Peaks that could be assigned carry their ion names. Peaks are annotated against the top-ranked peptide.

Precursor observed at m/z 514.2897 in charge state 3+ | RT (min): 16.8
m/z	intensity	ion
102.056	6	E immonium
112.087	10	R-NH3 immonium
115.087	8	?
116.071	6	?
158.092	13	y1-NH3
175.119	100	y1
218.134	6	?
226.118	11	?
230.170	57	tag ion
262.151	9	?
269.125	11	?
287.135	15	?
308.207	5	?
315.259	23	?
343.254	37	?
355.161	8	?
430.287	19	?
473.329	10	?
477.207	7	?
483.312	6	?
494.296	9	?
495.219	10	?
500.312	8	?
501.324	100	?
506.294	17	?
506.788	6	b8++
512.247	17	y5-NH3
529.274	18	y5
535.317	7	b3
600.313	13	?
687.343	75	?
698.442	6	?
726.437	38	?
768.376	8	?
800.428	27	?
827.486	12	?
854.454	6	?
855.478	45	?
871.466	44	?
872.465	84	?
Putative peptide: (tmt)-HPAPPSPVAGEPR [0.90]
Modified residues: a TMT 6/10/11-plex tag on the N-terminus
Formula: C66[13C]4H110N19[15N]O19
Calculated monoisotopic mass: 1539.8361 Da
Mass error: +7.3 ppm
Bond coverage: 3 of 12
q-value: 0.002
Neutral mass: 1539.847 Da
Residues the ladder does not order: H1-A3, P4-V8, A9-P12

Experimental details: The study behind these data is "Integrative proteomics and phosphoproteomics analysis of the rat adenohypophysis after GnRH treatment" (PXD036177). The origin of the sample is Rattus norvegicus. Sample conditions: material: adenohypophysis; multiplexed conditions: negative control and GnRH (gonadorelin) treated. The digesting enzyme was trypsin. The instrument in this experiment was Q Exactive HF; ions were fragmented by HCD.